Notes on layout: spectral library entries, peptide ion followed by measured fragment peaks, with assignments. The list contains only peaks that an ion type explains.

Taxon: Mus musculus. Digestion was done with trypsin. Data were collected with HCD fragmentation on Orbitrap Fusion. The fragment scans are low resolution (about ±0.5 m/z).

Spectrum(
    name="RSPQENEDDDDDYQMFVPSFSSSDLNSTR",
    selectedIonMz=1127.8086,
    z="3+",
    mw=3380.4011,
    mz=np.array([1416.54, 1396.64, 1298.58, 1297.58, 1280.63, 1201.47, 1200.49, 1113.50, 993.64, 967.66, 966.49, 920.08, 879.35, 854.28, 792.44, 790.46, 708.81, 699.13, 649.55, 598.38, 590.33, 469.35, 244.10, 175.08, 136.11, 129.08]),
    intensity=np.array([6, 9, 58, 100, 6, 6, 7, 8, 18, 8, 17, 29, 7, 14, 6, 8, 11, 9, 35, 5, 7, 5, 5, 5, 11, 5]),
    ann=["b12", "y13 or b24 2+", "y12 isotope", "y12", "y12-NH3", "y11 isotope", "y11", "y10", "b16 2+", "y9 isotope", "y9", "b15 2+", "y8", "b14 2+", "y7", "b13 2+", "b12 2+", "y13 2+", "y12 2+", "b5", "y5", "b4", "b2", "y1", "imm Y", "a1"]
)
Confidence in the match: confident

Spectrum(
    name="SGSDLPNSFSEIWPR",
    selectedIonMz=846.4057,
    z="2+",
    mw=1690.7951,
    mz=np.array([1234.60, 1233.59, 1232.59, 1215.55, 1136.53, 1135.59, 1022.57, 1021.51, 934.45, 788.52, 787.51, 700.34, 616.74, 571.34, 460.24, 458.27, 442.23, 432.21, 347.19, 329.17, 272.18, 175.17, 159.10]),
    intensity=np.array([25, 79, 100, 7, 8, 13, 10, 13, 13, 9, 14, 9, 17, 9, 13, 22, 13, 22, 30, 15, 21, 14, 9]),
    ann=["b12", "y10 isotope", "y10", "y10-NH3", "y9 isotope", "y9", "y8 isotope", "y8", "y7", "y6 isotope", "y6", "y5", "y10 2+", "y4", "b5", "y3", "b5-H2O", "a5", "b4", "b4-H2O", "y2", "y1", "imm W"]
)
Confidence in the match: confident

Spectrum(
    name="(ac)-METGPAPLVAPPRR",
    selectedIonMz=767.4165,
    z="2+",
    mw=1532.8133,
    mz=np.array([1359.70, 1130.64, 1073.62, 1056.66, 906.44, 905.53, 758.67, 695.44, 681.22, 616.56, 596.41, 565.99, 537.47, 525.35, 461.17, 453.42, 443.12, 386.19, 303.10, 175.14]),
    intensity=np.array([28, 14, 17, 18, 24, 38, 93, 20, 33, 100, 25, 42, 29, 37, 17, 44, 48, 20, 17, 81]),
    ann=["b13", "y11", "y10", "y10-NH3", "y8 isotope", "y8", "p-H2O 2+", "y6", "y13 2+", "y12 2+", "y5", "y11 2+", "y10 2+", "y4", "b4", "y8 2+", "b4-H2O", "b3-H2O", "b2", "y1"]
)
Confidence in the match: confident

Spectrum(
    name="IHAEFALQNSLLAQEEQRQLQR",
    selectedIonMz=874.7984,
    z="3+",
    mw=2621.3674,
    mz=np.array([1186.84, 1151.38, 1086.80, 1077.71, 1013.29, 977.72, 957.62, 921.22, 868.71, 857.19, 837.40, 782.48, 599.30, 598.32, 451.22, 322.25, 251.16, 234.13, 223.18, 175.16]),
    intensity=np.array([100, 34, 24, 2, 19, 15, 5, 10, 19, 8, 48, 2, 1, 3, 4, 9, 26, 8, 7, 5]),
    ann=["y20 2+", "y19 2+", "y18 2+", "y18-H2O 2+", "y17 2+", "y16 2+", "y7", "y15 2+", "p-H2O 3+", "y14 2+", "y21 3+", "b7", "b5 isotope", "b5", "b4", "b3", "b2", "b2-NH3", "a2", "y1"]
)
Confidence in the match: confident

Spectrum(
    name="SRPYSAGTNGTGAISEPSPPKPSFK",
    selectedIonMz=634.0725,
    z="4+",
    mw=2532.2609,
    mz=np.array([1201.63, 1200.60, 1114.68, 1113.63, 992.49, 991.48, 985.59, 984.58, 934.45, 887.47, 820.48, 801.48, 800.54, 721.62, 720.40, 719.36, 704.43, 703.49, 657.59, 600.88, 591.43, 557.53, 496.47, 493.04, 478.35, 400.71, 244.17, 227.10, 147.06, 129.11]),
    intensity=np.array([13, 23, 6, 8, 10, 13, 52, 93, 15, 31, 44, 46, 100, 85, 18, 50, 18, 31, 52, 64, 27, 25, 23, 84, 44, 75, 23, 24, 12, 23]),
    ann=["y11 isotope", "y11", "y10 isotope", "y10", "b10 isotope", "b10", "y9 isotope", "y9", "b9", "y8", "b8", "y7 isotope", "y7", "y14 2+", "b7 isotope", "b7", "y6 isotope", "y6", "y12 2+", "y11 2+", "b5", "y10 2+", "b10 2+", "y9 2+", "y4", "y7 2+", "b2", "b2-NH3", "y1", "y1-H2O"]
)
Confidence in the match: confident